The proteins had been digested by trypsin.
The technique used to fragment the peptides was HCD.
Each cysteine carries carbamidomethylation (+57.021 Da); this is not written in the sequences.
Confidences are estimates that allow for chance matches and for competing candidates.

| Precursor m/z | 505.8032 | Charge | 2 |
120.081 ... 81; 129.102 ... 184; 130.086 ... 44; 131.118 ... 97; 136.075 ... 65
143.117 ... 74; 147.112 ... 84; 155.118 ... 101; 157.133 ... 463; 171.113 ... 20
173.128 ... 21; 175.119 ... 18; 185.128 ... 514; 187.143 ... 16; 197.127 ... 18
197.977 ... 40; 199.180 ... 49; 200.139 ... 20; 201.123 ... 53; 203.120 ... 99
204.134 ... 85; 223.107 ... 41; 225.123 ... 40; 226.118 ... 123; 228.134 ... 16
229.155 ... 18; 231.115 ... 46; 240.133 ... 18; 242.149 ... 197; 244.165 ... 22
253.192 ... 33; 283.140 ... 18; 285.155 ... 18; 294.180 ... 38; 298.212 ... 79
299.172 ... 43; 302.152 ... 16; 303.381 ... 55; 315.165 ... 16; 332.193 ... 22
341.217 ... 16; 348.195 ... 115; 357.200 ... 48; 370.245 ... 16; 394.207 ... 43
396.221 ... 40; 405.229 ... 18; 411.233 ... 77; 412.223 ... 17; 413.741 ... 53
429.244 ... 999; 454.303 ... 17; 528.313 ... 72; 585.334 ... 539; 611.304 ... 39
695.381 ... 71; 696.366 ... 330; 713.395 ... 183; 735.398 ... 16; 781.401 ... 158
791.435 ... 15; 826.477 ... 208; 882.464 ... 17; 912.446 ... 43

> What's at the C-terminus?
Lysine, i.e. K.

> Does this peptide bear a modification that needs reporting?
No, none.

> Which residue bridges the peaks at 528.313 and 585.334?
Measured gap 57.021 versus residue mass 57.021: a match to glycine (G).

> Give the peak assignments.
y1-H2O	129.102
y1-NH3	130.086
y1	147.112
a2	157.133
b2	185.128
internal VP	197.127
y2	204.134
internal PQ	226.118
internal LQ	242.149
internal PQG	283.140
internal QGV	285.155
b3	298.212
internal LQG	299.172
y3-NH3	315.165
y3	332.193
y7++	357.200
y8-NH3++	405.229
y4-H2O	411.233
y4-NH3	412.223
y8++	413.741
y4	429.244
y5	528.313
y6	585.334
y7-NH3	696.366
y7	713.395
y8	826.477

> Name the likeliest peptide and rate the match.
ALLQGVPQGK, probability 0.99

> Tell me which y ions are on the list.
y1, y2, y3, y4, y5, y6, y7 and y8.

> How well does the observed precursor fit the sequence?
The error is -0.2 ppm relative to the theoretical m/z of 505.8033.

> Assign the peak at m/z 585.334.
For m/z 585.334, the assignment is y6: the last 6 residues (GVPQGK), charge 1+.

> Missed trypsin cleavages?
Zero missed sites.